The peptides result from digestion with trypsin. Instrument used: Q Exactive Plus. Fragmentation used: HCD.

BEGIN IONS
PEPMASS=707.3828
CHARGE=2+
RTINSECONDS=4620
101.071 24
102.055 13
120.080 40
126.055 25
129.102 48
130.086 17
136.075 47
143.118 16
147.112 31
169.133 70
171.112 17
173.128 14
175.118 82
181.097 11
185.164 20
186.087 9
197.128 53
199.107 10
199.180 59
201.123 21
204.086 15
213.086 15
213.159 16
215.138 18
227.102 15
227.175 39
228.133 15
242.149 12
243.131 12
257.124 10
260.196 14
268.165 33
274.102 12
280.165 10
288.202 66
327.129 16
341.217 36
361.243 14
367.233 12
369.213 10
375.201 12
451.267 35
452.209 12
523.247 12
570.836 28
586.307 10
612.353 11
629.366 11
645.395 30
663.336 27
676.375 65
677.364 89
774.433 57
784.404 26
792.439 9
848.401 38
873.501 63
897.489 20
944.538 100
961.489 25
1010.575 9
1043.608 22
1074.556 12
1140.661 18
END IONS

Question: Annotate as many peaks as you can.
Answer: 147.112 -> y1 +K; 260.196 -> y2 +I; 361.243 -> y3 +T; 645.395 -> y6 +GNL; 774.433 -> y7 +E; 873.501 -> y8 +V; 944.538 -> y9 +A; 1043.608 -> y10 +V; 1140.661 -> y11 +P; 570.836 -> y11^2; 274.102 -> b3 +GDT; 129.102 -> y1-H2O; 130.086 -> y1-NH3; 612.353 -> y12-H2O^2; 452.209 -> b5-H2O; 523.247 -> b6-H2O; 268.165 -> PVA internal; 367.233 -> PVAV internal; 369.213 -> TPVA internal; 102.055 -> imm E

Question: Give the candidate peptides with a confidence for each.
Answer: {"GDTPVAVEGNLTIK": "very high, 99%"}

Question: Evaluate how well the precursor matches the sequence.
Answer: Calc. m/z 707.3828, error 0.0 ppm.

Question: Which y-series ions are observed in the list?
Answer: y1, y2, y3, y6, y7, y8, y9, y10 and y11.

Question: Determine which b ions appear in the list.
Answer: b3.

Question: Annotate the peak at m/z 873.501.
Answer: The ion at m/z 873.501 is y8, corresponding to the last 8 residues (VEGNLTIK), charge 1+.